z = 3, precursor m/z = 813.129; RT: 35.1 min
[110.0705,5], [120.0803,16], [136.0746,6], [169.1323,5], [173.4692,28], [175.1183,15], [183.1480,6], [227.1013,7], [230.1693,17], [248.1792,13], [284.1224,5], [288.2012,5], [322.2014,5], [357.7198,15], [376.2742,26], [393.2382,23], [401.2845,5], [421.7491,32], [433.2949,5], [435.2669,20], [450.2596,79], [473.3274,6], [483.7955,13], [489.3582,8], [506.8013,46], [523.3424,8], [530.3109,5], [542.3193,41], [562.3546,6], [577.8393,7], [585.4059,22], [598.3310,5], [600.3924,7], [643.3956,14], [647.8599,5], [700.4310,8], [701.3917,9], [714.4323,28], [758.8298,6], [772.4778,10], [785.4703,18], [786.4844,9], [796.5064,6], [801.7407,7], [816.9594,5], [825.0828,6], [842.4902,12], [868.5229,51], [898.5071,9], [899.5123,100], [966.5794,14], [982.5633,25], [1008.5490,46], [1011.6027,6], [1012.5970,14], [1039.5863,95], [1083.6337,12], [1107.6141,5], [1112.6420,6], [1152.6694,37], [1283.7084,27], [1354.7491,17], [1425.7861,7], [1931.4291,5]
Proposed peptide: [+229.1629]-ATAGLAAGGLAAMIGNPADLALIR 0.99
PTMs: a TMT 6/10/11-plex tag on the N-terminus | Chemical formula: C104[13C]4H186N29[15N]O31S | Matched intensity: 48% | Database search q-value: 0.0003 | Protein: Mitochondrial 2-oxoglutarate/malate carrier protein (CTHT_0042630, G0SAK7) | Residues: 129-152 | Neutral mass: 2436.365 Da | Order not fixed by the main ion series: A1-G4, P17-A18, L20-A21
Identified fragments: 175.1183 (y1), 288.2012 (y2), 401.2845 (y3), 585.4059 (y5), 700.4310 (y6), 868.5229 (y8), 982.5633 (y9), 1039.5863 (y10), 1152.6694 (y11), 1283.7084 (y12), 1354.7491 (y13), 1425.7861 (y14), 530.3109 (b4), 643.3956 (b5), 714.4323 (b6), 785.4703 (b7), 842.4902 (b8), 899.5123 (b9), 1012.5970 (b10), 1083.6337 (b11), 284.1224 (PAD internal), 230.1693 (cleaved tag)

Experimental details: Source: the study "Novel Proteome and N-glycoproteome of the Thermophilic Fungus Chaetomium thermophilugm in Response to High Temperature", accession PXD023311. The specimen is from Thermochaetoides thermophila. Sample conditions: strain: CGMCC 3.17990; material: mycelium; medium: CCM medium; time: 3 days growth; temperature: 30, 50 and 55 °C mixed in one TMT set; fraction: 11. Protease used: trypsin. Tandem mass spectra were obtained on Q Exactive Plus by means of HCD fragmentation.